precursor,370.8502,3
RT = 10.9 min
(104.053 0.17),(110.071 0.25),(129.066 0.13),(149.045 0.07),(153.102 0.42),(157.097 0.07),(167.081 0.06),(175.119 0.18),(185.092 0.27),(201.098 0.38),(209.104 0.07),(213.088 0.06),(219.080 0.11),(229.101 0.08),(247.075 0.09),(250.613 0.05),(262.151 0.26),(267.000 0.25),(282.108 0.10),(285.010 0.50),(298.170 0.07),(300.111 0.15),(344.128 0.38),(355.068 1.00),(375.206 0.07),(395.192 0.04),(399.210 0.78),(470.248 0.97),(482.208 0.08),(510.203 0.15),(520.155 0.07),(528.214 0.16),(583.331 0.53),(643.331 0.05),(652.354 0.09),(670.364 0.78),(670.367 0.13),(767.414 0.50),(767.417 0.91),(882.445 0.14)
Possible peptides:
1. PMDPSLAHSR | confident
Modifications: none; Chemical formula: C46H75N15O15S; Precursor error: -0.0 ppm; Intensity explained: 62%; Backbone bonds with an ion: 8 of 9; From protein: Zona pellucida AX (ZPAX, A0A1S6PDB2); Measured neutral mass: 1109.529 Da
Fragment matches: 104.053 is imm. M, 110.071 is imm. H, 157.097 is int PS-CO, 167.081 is int PS-H2O, 175.119 is y1, 185.092 is int PS, 209.104 is int AH, 213.088 is int DP, 219.080 is int MD-CO, 229.101 is b2, 247.075 is int MD, 262.151 is y2, 344.128 is b3, 375.206 is y7-H2O(2+), 399.210 is y3, 470.248 is y4, 510.203 is b5-H2O, 528.214 is b5, 583.331 is y5, 652.354 is y6-H2O, 670.364 is y6, 767.417 is y7, 882.445 is y8

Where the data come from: In terms of species, the sample is from Acipenser baerii. Proteins were proteolysed with trypsin. Acquisition instrument: Orbitrap Exploris 480.